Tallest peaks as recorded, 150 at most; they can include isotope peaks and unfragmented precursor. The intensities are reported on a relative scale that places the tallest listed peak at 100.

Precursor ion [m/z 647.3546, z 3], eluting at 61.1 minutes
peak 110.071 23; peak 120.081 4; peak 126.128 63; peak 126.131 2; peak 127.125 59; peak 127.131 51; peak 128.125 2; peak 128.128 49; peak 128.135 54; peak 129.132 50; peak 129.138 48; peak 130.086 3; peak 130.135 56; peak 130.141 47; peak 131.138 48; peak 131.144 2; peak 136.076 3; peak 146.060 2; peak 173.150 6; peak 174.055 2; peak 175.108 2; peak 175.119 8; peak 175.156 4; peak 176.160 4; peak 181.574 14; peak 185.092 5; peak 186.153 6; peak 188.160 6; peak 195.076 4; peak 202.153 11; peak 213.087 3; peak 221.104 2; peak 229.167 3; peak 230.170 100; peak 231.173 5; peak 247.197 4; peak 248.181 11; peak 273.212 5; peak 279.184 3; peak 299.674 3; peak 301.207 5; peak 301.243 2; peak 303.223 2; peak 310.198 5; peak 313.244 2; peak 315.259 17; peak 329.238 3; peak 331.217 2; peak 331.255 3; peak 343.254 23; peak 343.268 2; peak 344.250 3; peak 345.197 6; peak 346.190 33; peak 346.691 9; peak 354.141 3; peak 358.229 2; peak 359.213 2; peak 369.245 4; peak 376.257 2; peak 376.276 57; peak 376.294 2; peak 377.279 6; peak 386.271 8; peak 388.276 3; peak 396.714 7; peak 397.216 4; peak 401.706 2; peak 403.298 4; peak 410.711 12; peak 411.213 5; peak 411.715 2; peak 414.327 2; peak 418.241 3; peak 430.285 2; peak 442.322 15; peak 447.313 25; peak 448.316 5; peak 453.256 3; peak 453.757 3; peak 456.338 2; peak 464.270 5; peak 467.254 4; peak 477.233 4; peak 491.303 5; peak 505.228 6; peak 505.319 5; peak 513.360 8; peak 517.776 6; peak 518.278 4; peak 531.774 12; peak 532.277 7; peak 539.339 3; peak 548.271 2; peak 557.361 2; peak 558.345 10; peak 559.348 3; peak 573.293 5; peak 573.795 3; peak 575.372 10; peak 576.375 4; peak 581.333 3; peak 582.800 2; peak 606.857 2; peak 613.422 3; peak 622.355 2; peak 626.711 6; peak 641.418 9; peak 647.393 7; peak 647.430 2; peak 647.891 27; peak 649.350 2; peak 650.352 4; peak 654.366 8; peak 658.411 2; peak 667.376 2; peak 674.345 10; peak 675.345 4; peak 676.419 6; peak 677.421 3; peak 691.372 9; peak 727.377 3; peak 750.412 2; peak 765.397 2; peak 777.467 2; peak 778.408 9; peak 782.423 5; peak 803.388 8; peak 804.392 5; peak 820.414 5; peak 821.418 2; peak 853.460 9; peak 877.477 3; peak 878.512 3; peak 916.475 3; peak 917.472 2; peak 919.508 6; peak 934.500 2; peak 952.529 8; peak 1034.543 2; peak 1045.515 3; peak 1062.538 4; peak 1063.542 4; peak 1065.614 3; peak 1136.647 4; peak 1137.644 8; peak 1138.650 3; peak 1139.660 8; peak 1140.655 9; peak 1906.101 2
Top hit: (tmt)-RW(kyn)DELETTTQAK(tmt) - tentative, 50%
Annotated peaks: tag reporter at 126.128 | tag reporter at 126.131 | tag reporter at 127.125 | tag reporter at 127.131 | tag reporter at 128.125 | tag reporter at 128.128 | tag reporter at 128.135 | tag reporter at 129.132 | tag reporter at 129.138 | tag reporter at 130.135 | tag reporter at 130.141 | tag reporter at 131.138 | tag reporter at 131.144 | whole tag at 230.170 | whole tag iso1 at 231.173 | b3^2+ at 346.190 | b3^2+ iso1 at 346.691 | y1 at 376.276 | y1 iso1 at 377.279 | b1 at 386.271 | b4-H2O^2+ at 401.706 | b4^2+ at 410.711 | b4^2+ iso1 at 411.213 | b4^2+ iso2 at 411.715 | y2-NH3 at 430.285 | y2 at 447.313 | y2 iso1 at 448.316 | b5^2+ at 467.254 | b6^2+ at 531.774 | b6^2+ iso1 at 532.277 | y3-H2O at 557.361 | b7-H2O^2+ at 573.293 | b7-H2O^2+ iso1 at 573.795 | y3 at 575.372 | y3 iso1 at 576.375 | y4-H2O at 658.411 | b3-NH3 at 674.345 | b3-NH3 iso1 at 675.345 | y4 at 676.419 | y4 iso1 at 677.421 | b3 at 691.372 | y5 at 777.467 | b4-NH3 at 803.388 | b4-NH3 iso1 at 804.392 | b4 at 820.414 | b4 iso1 at 821.418 | y6 at 878.512 | b5-NH3 at 916.475 | b5-NH3 iso1 at 917.472 | a6 at 1034.543 | b6-NH3 at 1045.515 | b6 at 1062.538 | b6 iso1 at 1063.542

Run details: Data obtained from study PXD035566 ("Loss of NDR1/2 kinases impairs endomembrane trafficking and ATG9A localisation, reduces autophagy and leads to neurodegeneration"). The specimen is from Mus musculus. Sample details: strain: C57BL/6J background; material: hippocampus; time: postnatal day 20; extract: total proteome (phospho-enrichment flow-through), high-pH reversed-phase fraction; tmt mix: 5 control and 5 Ndr1/2 double knockout hippocampi; fraction: high-pH fraction 4. The enzyme used for digestion was trypsin. Measured on Orbitrap Eclipse (HCD).